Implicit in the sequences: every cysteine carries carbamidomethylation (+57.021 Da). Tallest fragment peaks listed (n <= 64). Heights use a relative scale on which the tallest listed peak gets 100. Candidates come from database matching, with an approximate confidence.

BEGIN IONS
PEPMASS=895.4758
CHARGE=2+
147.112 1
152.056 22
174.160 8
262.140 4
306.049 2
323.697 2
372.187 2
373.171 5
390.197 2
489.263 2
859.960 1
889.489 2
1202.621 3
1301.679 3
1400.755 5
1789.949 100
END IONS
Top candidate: [Gln->pyro-Glu]-QLPRPQVSPDTVVQDK, probability 90%
PTMs: cyclisation to pyroglutamate on the N-terminus
Explained intensity: 79%
Protein match: 6-phosphogluconate dehydrogenase, decarboxylating (T25B9.9, Q17761)
Protein's organism: Caenorhabditis elegans
Neutral mass: 1788.937 Da
Stretches of unproven order: Q1-S8, P9-T11
Peak assignments:
147.112  y1
262.140  y2
372.187  y3-H2O
373.171  y3-NH3
390.197  y3
489.263  y4
889.489  b8
1202.621  b11
1301.679  b12
1400.755  b13
1789.949  parent

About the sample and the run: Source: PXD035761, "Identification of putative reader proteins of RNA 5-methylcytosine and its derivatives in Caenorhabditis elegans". In terms of species, the sample is from Caenorhabditis elegans. Experimental condition: material: whole worm lysate, RNA bait pulldown; time: gravid adult; medium: NGM plates with E. coli HB101. The proteins had been digested by trypsin. The instrument was Q Exactive. Note that fragments of known charge are reported as if singly charged.